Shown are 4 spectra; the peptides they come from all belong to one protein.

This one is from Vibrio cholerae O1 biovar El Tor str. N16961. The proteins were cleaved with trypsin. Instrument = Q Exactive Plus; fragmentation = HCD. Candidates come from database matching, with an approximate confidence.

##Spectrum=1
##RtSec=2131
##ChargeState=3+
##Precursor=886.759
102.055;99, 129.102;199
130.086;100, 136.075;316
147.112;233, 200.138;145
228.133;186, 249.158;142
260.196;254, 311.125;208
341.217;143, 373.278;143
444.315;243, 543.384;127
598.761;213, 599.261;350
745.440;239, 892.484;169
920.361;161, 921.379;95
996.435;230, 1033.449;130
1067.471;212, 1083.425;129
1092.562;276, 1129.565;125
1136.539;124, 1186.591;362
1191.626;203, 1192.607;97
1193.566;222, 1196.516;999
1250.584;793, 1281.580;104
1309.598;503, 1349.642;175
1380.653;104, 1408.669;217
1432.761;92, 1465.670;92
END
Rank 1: LYDGREFDAELVGGDEM(+15.99)SDVALLK (confidence 0.99)
Identified fragments: 102.06 [imm. E], 129.10 [y1-H2O], 130.09 [y1-NH3], 136.08 [imm. Y], 147.11 [y1], 249.16 [a2], 260.20 [y2], 373.28 [y3], 444.32 [y4], 543.38 [y5], 598.76 [b10^2], 745.44 [y7], 892.48 [y8], 996.44 [b8], 1067.47 [b9], 1129.57 [y11-CH4SO], 1136.54 [y10], 1186.59 [y12-CH4SO], 1193.57 [y11], 1196.52 [b10], 1250.58 [y12], 1309.60 [b11], 1349.64 [y13], 1408.67 [b12], 1465.67 [b13]

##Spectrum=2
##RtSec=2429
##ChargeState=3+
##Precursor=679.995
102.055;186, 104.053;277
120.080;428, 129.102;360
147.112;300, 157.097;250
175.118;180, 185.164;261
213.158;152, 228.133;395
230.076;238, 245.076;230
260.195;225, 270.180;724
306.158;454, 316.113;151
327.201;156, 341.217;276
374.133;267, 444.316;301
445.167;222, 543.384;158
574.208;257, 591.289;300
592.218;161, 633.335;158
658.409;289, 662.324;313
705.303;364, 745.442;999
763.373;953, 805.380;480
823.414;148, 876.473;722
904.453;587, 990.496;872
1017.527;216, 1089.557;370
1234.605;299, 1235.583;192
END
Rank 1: EFDAELVGGDEMSDVALLK (confidence 0.99)
Identified fragments: 102.06 [a1], 104.05 [imm. M], 120.08 [imm. F], 129.10 [y1-H2O], 147.11 [y1], 230.08 [GGD internal], 260.20 [y2], 270.18 [LVG internal], 316.11 [DAE internal], 327.20 [LVGG internal], 374.13 [b3-H2O], 444.32 [y4], 445.17 [b4-H2O], 543.38 [y5], 574.21 [b5-H2O], 592.22 [b5], 658.41 [y6], 705.30 [b6], 745.44 [y7], 876.47 [y8], 1234.61 [y12]

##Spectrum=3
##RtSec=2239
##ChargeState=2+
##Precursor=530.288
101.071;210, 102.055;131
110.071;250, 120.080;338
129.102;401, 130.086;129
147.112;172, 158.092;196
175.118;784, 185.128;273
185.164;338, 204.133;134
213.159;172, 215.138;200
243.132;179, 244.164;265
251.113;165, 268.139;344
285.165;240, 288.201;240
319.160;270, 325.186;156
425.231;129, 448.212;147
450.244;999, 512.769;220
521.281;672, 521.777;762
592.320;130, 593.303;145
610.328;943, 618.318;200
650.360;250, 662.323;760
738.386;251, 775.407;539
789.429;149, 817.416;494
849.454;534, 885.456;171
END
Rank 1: QRLPDQFR (confidence 0.99)
Identified fragments: 101.07 [a1], 120.08 [imm. F], 158.09 [y1-NH3], 175.12 [y1], 268.14 [b2-NH3], 285.17 [b2], 450.24 [y3], 521.28 [parent-H2O^2], 521.78 [parent-NH3^2], 592.32 [b5-H2O], 593.30 [b5-NH3], 610.33 [b5], 662.32 [y5], 738.39 [b6], 775.41 [y6], 885.46 [b7]

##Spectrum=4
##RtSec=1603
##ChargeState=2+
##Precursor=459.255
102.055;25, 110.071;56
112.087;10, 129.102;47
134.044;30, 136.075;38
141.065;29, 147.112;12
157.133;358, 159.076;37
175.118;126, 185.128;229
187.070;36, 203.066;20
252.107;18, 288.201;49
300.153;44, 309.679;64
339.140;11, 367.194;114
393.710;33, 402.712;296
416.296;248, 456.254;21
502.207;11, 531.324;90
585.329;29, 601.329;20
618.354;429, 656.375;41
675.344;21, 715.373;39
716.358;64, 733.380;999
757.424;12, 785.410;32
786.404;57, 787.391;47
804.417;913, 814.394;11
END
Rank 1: IADSDKLR (confidence 0.99)
Identified fragments: 112.09 [imm. R-NH3], 157.13 [a2], 159.08 [AD-CO internal], 175.12 [y1], 185.13 [b2], 187.07 [AD internal], 203.07 [DS internal], 288.20 [y2], 300.15 [b3], 309.68 [y5^2], 367.19 [y6^2], 393.71 [y7-H2O^2], 402.71 [y7^2], 416.30 [y3], 502.21 [b5], 531.32 [y4], 601.33 [y5-NH3], 618.35 [y5], 715.37 [y6-H2O], 716.36 [y6-NH3], 733.38 [y6], 786.40 [y7-H2O], 787.39 [y7-NH3], 804.42 [y7]

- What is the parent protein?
  peptidase Do (VC_0566, Q9KUF5).

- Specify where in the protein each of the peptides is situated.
  QRLPDQFR (65-72), LYDGREFDAELVGGDEMSDVALLK (122-145), EFDAELVGGDEMSDVALLK (127-145), IADSDKLR (157-164).

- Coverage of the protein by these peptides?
  That is 40 of 456 residues, so 9%.